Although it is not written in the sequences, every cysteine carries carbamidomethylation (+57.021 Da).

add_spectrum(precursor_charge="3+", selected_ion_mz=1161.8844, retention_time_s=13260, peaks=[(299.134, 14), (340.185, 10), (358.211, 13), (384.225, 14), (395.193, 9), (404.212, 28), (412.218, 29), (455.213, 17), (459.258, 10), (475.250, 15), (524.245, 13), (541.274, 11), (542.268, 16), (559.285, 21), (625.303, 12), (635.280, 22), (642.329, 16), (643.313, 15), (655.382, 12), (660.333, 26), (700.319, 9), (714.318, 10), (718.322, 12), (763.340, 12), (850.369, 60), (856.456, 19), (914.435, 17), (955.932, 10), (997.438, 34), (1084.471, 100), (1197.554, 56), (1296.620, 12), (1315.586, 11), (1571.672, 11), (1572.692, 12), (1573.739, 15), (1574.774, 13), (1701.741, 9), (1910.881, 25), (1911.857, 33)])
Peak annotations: {"404.212": "y4", "475.250": "y5 +A", "635.280": "y6 +C", "763.340": "y7 +Q", "850.369": "y8 +S", "997.438": "y9 +F", "1084.471": "y10 +S", "1197.554": "y11 +I", "1296.620": "y12 +V", "1571.672": "y14 +DC", "955.932": "y17^2+ +PLE", "299.134": "b3 +SNP", "412.218": "b4 +L", "559.285": "b5 +F", "660.333": "b6 +T", "856.456": "b8 +PV", "395.193": "b4-NH3", "541.274": "b5-H2O", "642.329": "b6-H2O", "643.313": "b6-NH3", "384.225": "a4", "340.185": "PLE internal", "358.211": "PLF internal", "455.213": "PLED internal", "459.258": "PLFT internal", "655.382": "PLFTPV internal"}
Peptide: SNPLFTPVPVMTGMTPLEDCVISFSQCAGAEK [0.99]
PTMs: only the fixed ones
Elemental formula: C151H239N37O49S4
Theoretical neutral mass: 3482.6230 Da
Intensity explained: 74%
Precursor neutral mass: 3482.631 Da
Residues the ladder does not order: S1-P3, P7-V8, P9-T15, P16-E18, D19-C20, G29-K32

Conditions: The analysed material came from Homo sapiens. The sample: strain: LoVo. Protease: trypsin. Note that fragmentation was by HCD.